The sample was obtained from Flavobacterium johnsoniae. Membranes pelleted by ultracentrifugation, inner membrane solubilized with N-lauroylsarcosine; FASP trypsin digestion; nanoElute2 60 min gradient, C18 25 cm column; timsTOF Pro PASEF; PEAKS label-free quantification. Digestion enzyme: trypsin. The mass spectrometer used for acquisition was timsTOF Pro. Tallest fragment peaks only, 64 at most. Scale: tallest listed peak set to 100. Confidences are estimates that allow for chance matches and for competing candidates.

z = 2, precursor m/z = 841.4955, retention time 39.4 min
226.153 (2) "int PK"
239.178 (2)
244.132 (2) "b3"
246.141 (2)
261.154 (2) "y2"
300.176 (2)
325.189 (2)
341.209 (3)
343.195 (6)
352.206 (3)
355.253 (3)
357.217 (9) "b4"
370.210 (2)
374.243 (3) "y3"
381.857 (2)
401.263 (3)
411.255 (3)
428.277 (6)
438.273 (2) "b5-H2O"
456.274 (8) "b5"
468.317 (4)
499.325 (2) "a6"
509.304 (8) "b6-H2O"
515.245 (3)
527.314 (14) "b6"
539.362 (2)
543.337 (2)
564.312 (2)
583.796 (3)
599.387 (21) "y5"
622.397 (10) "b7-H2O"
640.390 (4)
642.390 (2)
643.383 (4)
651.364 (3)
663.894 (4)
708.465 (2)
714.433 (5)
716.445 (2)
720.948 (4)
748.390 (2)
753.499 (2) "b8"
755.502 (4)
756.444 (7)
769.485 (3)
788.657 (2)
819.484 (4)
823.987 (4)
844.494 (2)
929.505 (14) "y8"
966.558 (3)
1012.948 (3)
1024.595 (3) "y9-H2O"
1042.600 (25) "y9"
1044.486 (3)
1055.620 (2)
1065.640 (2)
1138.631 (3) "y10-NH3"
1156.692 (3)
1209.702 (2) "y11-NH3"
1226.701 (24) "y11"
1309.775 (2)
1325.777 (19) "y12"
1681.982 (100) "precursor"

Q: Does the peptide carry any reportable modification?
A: No.

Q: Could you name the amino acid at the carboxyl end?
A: That is lysine (K).

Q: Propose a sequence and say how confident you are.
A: ATAIVAILSENPKINK
How sure: 99%

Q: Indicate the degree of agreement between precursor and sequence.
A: The m/z should be 841.4960 in theory, so the error is -0.6 ppm.

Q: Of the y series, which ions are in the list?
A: y2, y3, y5, y8, y9, y11 and y12.

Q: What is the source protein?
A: Chemotaxis protein MotB (SAMN05444388_10823, A0A1M6PAU9), residues 251 to 266.

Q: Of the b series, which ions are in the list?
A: b3, b4, b5, b6 and b8.